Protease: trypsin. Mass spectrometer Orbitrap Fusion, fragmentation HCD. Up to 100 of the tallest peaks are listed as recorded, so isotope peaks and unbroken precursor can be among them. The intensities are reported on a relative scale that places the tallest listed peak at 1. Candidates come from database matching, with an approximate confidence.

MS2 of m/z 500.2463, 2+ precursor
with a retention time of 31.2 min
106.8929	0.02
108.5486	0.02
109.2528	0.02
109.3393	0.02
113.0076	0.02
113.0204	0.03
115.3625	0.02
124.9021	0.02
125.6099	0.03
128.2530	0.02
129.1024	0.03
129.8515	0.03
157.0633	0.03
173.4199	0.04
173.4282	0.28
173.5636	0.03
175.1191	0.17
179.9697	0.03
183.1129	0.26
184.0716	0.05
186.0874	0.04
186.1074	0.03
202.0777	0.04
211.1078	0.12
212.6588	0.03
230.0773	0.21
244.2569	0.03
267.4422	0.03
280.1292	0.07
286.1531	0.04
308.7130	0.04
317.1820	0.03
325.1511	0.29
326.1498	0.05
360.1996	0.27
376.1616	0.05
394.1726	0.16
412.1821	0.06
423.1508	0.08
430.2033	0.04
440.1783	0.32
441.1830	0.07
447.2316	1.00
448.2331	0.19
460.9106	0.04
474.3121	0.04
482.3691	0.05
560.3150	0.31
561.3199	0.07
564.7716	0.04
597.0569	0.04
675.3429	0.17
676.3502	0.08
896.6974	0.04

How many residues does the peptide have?
Peptide length = 9 residues.

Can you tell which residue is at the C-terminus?
R (arginine).

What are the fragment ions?
175.1191 [y1], 183.1129 [a2], 186.0874 [int GQ], 211.1078 [b2], 230.0773 [int ND], 286.1531 [y2-NH3], 325.1511 [b3], 360.1996 [y3], 412.1821 [a4], 423.1508 [b4-NH3], 430.2033 [y4-NH3], 440.1783 [b4], 441.1830 [b4 isotope], 447.2316 [y4], 448.2331 [y4 isotope], 560.3150 [y5], 561.3199 [y5 isotope], 675.3429 [y6], 676.3502 [y6 isotope]

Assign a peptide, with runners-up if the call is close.
  (-17.03)-QVNDISGQR (0.99)

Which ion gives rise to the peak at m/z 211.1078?
m/z 211.1078 represents b2, namely the first 2 residues (QV), charge 1+.

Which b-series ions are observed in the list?
b2, b3 and b4.

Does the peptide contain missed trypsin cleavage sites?
It has none.